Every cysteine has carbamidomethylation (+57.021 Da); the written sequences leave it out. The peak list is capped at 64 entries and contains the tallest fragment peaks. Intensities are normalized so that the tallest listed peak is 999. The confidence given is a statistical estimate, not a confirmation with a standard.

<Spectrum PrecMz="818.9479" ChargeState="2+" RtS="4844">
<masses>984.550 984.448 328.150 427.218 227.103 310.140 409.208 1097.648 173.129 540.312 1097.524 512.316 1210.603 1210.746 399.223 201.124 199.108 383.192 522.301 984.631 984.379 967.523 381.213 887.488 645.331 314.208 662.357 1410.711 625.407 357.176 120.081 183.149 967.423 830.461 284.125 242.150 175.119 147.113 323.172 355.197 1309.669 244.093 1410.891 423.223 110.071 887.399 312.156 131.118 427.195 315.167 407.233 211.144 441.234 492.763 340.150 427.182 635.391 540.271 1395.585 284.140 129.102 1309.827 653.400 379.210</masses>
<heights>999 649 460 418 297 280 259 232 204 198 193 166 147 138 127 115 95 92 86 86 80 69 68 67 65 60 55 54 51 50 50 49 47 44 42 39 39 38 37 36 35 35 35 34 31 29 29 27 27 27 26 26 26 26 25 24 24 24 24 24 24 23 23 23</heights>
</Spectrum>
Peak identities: 175.119: y1+ +R; 379.210: y3+ +GF; 492.763: y9++; 227.103: b2+ +PQ[Deamidated]; 328.150: b3+ +T; 427.218: b4+ +V; 540.312: b5+ +I; 310.140: b3-H2O+; 409.208: b4-H2O+; 522.301: b5-H2O+; 887.488: b9-NH3+; 199.108: a2+; 399.223: a4+; 314.208: internal-TVI; 323.172: internal-PGPA; 120.081: imm(F)
Putative peptide: PQ[Deamidated]TVILPGPAPWGFR 0.99
Calculated mass: 1635.8773 Da | Precursor error: +2.4 ppm | Protein: PDZ and LIM domain protein 3 (PDLIM3, Q53GG5) | Residues: 2-16 | Protein's organism: Homo sapiens | Neutral mass: 1635.881 Da

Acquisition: Sampled organism(s): Homo sapiens. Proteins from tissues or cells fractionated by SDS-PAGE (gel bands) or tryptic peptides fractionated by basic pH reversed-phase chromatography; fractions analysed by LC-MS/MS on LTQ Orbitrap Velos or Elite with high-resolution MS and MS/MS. The sample: clinical group: histologically normal; time: adult; material: gallbladder; extract: SDS-PAGE gel protein fractionation; method: gel fractionation, LTQ Orbitrap Elite; fraction: 01. Proteins were digested with trypsin. Fragmented using HCD.